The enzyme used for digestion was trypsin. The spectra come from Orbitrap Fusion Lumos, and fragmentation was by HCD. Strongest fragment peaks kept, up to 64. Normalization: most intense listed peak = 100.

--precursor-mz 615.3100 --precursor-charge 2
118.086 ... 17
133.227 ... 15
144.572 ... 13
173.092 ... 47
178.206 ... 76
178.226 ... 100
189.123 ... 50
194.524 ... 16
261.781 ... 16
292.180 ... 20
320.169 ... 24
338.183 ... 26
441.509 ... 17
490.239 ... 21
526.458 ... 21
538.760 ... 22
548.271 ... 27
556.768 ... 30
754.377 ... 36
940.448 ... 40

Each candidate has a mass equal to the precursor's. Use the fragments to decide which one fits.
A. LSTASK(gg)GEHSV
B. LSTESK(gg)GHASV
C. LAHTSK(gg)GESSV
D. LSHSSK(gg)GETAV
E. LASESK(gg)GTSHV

It is D, LSHSSK(gg)GETAV. The number of matched b and y ions is 2 for A, 2 for B, 2 for C, 6 for D and 2 for E.

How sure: near certain, 99%
Annotation: 189.123 = y2; 940.448 = b8; 754.377 = b6; 556.768 = b10++; 338.183 = b3; 320.169 = b3-H2O; 118.086 = y1